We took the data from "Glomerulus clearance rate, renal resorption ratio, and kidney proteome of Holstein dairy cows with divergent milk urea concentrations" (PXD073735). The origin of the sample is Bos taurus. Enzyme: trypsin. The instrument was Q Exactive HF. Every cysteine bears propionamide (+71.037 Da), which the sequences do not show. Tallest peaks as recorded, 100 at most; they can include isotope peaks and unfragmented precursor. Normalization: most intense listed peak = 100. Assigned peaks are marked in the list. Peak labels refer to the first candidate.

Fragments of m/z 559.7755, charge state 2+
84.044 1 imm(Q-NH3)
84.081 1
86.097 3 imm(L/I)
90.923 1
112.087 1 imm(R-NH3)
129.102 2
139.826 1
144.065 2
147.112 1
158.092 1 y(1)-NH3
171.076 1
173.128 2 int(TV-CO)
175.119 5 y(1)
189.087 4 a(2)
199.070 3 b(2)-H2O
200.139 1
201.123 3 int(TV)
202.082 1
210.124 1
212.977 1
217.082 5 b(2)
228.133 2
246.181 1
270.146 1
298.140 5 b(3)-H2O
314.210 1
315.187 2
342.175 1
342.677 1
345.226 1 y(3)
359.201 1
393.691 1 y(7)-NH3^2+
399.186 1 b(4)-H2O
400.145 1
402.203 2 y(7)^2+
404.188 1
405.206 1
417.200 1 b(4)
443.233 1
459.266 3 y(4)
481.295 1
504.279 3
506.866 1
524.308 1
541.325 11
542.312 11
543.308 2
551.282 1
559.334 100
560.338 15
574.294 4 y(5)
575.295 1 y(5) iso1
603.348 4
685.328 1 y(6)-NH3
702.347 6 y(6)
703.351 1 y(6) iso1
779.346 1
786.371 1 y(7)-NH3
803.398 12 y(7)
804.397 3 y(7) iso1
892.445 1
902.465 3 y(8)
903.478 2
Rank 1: DTVTQDNGIR
Match confidence: 99%
Modified residues: none; Monoisotopic mass: 1117.5364 Da; Error: +0.1 ppm; Intensity explained: 28%; Bonds covered: 7 of 9; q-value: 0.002; Residues the ladder does not order: D1-T2, G8-I9